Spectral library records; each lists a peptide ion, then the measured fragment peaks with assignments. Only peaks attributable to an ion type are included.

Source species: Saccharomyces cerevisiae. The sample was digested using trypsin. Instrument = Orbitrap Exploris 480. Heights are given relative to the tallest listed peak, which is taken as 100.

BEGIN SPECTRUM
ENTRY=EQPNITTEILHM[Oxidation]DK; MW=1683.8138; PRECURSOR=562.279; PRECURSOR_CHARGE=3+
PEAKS
102.056 | 44 = a1
240.098 | 100 = b2-18
258.109 | 29 = b2
325.188 | 49 = int PNI
409.174 | 36 = y3
482.238 | 29 = y4-64
546.237 | 60 = y4
659.318 | 39 = y5
901.450 | 21 = y7
1002.489 | 30 = y8
1039.548 | 35 = y9-64
1103.535 | 27 = y9
END SPECTRUM
Confidence: 99%

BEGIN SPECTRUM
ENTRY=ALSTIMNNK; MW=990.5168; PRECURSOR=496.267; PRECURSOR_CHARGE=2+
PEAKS
129.102 | 12 = y1-18
157.134 | 100 = a2
185.129 | 34 = b2
244.132 | 4 = y2-17
261.156 | 12 = y2
284.162 | 11 = int LST-18
302.172 | 7 = int LST
358.168 | 5 = y3-17
375.197 | 18 = y3
433.211 | 4 = int STIM
489.210 | 7 = y4-17
506.237 | 31 = y4
619.321 | 18 = y5
720.372 | 12 = y6
790.376 | 6 = y7-17
807.404 | 37 = y7
END SPECTRUM
Confidence: 99%

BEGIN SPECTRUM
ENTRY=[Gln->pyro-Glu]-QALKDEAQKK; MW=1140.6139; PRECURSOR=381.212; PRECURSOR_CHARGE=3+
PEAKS
102.056 | 19 = E immonium
129.102 | 100 = y1-18
130.086 | 11 = y1-17
147.114 | 31 = y1
155.081 | 24 = a2
183.077 | 14 = b2
237.656 | 12 = y4^2
386.240 | 13 = y3-17
423.743 | 13 = y7^2
539.284 | 23 = b5
718.371 | 18 = y6
END SPECTRUM
Confidence: 99%

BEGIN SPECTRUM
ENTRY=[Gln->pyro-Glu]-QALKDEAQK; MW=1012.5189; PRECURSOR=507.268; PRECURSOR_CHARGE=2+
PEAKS
101.072 | 11 = Q immonium
129.102 | 100 = y1-18
130.087 | 28 = y1-17
147.113 | 28 = y1
200.103 | 5 = int AQ
242.187 | 6 = int LK
258.146 | 12 = y2-17
275.173 | 6 = y2
346.210 | 8 = y3
475.252 | 7 = y4
498.758 | 12 = precursor-17^2
521.278 | 6 = b5-18
539.284 | 17 = b5
590.281 | 24 = y5
668.323 | 11 = b6
718.376 | 12 = y6
739.366 | 9 = b7
867.418 | 6 = b8
END SPECTRUM
Confidence: 99%

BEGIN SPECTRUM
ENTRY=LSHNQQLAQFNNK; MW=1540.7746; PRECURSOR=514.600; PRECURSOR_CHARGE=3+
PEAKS
101.072 | 63 = Q immonium
110.072 | 38 = H immonium
120.081 | 49 = F immonium
129.103 | 77 = y1-18
147.113 | 22 = y1
185.130 | 12 = int LA
200.104 | 16 = int AQ
225.099 | 13 = int SH
244.131 | 12 = y2-17
261.157 | 30 = y2
290.646 | 33 = b5^2
346.162 | 23 = b6-17^2
354.677 | 21 = b6^2
358.176 | 13 = y3-17
375.199 | 40 = y3
467.204 | 23 = int SHNQ
505.244 | 14 = y4-17
522.270 | 68 = y4
563.257 | 13 = b5-17
580.286 | 28 = b5
632.318 | 23 = b11-18^2
633.306 | 54 = y5-17
650.327 | 48 = y5
691.318 | 25 = b6-17
708.338 | 77 = b6
721.360 | 100 = y6
834.455 | 21 = y7
END SPECTRUM
Confidence: 99%

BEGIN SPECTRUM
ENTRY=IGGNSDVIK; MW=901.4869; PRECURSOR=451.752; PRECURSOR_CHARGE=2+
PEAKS
129.102 | 32 = y1-18
130.087 | 13 = y1-17
143.118 | 11 = a2
147.113 | 16 = y1
171.112 | 12 = b2
260.199 | 9 = y2
732.389 | 25 = y7
789.410 | 100 = y8
END SPECTRUM
Confidence: 98%